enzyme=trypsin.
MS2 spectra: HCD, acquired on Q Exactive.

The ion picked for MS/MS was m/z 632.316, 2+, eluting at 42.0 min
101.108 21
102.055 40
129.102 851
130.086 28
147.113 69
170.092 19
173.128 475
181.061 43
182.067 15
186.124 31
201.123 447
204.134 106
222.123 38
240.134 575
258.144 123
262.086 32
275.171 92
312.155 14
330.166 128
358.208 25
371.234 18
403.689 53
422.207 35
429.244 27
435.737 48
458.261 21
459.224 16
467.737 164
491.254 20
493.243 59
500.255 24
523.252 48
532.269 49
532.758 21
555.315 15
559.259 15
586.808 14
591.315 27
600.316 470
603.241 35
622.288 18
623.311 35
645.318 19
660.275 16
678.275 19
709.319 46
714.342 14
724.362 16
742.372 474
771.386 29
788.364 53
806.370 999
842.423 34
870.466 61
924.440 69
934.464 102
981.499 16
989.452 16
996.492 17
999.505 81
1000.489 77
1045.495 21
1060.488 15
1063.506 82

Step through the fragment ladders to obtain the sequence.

For precursor m/z 632.316 and charge 2+: neutral mass 1262.617 Da.

Series: y; read from: C-terminus; start: water plus a proton (19.018):
y1 147.113: +128.095 = K
y2 204.134: +57.021 = G
y3 275.171: +71.037 = A
y4 422.207: +147.036 = M(+15.99)
y5 493.243: +71.036 = A
y6 622.288: +129.045 = E
y7 709.319: +87.031 = S
y8 806.370: +97.051 = P
y9 934.464: +128.094 = K
y10 1063.506: +129.042 = E
Remainder from the last y ion to MH+: 200.12 = tentatively L/I + S, or T + V, order unknown

The b series is read from the N-terminus and starts from a proton (1.007):
b2 201.123: +200.116 = tentatively L/I + S, or T + V, order unknown
b3 330.166: +129.043 = E
b4 458.261: +128.095 = K
b5 555.315: +97.054 = P
b7 771.386: +216.071 = tentatively D + T, or E + S, order unknown
b8 842.423: +71.037 = A
b9 989.452: +147.029 = M(+15.99)
b10 1060.488: +71.036 = A
Mass difference, last b ion to MH+ minus H2O: 185.13 = tentatively G + K, order unknown

Reading, N- to C-terminus: [gap 200.116]EKPSEAM(ox)AGK (unresolved stretches are given as masses).

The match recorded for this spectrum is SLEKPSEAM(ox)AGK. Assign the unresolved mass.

The gap of 200.116 is SL, calculated 200.116.
Peptide mass: 1262.618 Da (calculated).

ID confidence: 0.99
Interpreted peaks: 101.108: Imm-K; 102.055: Imm-E; 129.102: y1-H2O; 130.086: y1-NH3; 147.113: y1; 173.128: a2; 186.124: y2-H2O; 201.123: b2; 204.134: y2; 258.144: y3-NH3; 275.171: y3; 312.155: b3-H2O; 330.166: b3; 358.208: y4-CH4SO; 403.689: y8²⁺; 422.207: y4; 429.244: y5-CH4SO; 435.737: y9-CH4SO²⁺; 458.261: b4; 459.224: y9-NH3²⁺; 467.737: y9²⁺; 493.243: y5; 523.252: y10-H2O²⁺; 555.315: b5; 559.259: b11²⁺; 600.316: prec-CH4SO²⁺; 603.241: int PSEAM(ox)A; 622.288: y6; 623.311: prec-H2O²⁺; 645.318: y7-CH4SO; 709.319: y7; 742.372: y8-CH4SO; 771.386: b7; 788.364: y8-H2O; 806.370: y8; 842.423: b8; 870.466: y9-CH4SO; 934.464: y9; 989.452: b9; 996.492: b10-CH4SO; 999.505: y10-CH4SO; 1045.495: y10-H2O; 1060.488: b10; 1063.506: y10